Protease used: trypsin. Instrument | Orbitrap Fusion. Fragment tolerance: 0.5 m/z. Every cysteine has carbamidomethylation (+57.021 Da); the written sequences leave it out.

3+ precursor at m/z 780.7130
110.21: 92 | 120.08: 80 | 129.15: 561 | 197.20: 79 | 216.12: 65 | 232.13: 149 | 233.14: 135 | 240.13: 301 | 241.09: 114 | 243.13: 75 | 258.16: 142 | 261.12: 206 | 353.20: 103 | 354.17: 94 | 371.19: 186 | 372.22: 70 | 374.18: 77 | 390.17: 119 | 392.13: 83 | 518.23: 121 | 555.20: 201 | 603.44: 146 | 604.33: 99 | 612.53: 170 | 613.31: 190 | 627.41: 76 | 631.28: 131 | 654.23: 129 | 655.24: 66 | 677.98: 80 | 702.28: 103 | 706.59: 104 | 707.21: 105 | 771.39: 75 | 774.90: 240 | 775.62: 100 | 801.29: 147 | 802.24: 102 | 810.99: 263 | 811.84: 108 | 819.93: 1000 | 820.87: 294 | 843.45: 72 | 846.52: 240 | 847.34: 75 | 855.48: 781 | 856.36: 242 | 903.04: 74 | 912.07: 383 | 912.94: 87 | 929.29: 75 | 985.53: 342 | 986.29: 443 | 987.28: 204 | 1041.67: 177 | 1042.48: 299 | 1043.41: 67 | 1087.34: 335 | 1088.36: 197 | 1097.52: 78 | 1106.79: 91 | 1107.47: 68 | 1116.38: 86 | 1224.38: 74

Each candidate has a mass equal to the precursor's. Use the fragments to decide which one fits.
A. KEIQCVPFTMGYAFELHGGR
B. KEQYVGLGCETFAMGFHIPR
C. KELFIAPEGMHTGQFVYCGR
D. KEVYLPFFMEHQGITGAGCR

Choice C, KELFIAPEGMHTGQFVYCGR. The matched b and y ions number 8 for A, 8 for B, 28 for C and 8 for D.

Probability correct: 99%
Peak assignments: 120.08 immonium F, 232.13 y2, 240.13 b2-18, 258.16 b2, 353.20 b3-18, 371.19 b3, 374.18 y3-18, 392.13 y3, 518.23 b4, 555.20 y4, 627.41 b11^2, 631.28 b5, 654.23 y5, 655.24 y5+i, 677.98 b12^2, 702.28 b6, 707.21 y12^2, 774.90 precursor-18^3, 801.29 y6, 810.99 y14-18^2, 819.93 y14^2, 846.52 y15-18^2, 855.48 y15^2, 903.04 y16-18^2, 912.07 y16^2, 929.29 y7, 985.53 b9 or y17^2, 986.29 y8, 987.28 y8+i, 1042.48 y18^2, 1087.34 y9, 1088.36 y9+i, 1097.52 y19-18^2, 1106.79 y19^2, 1224.38 y10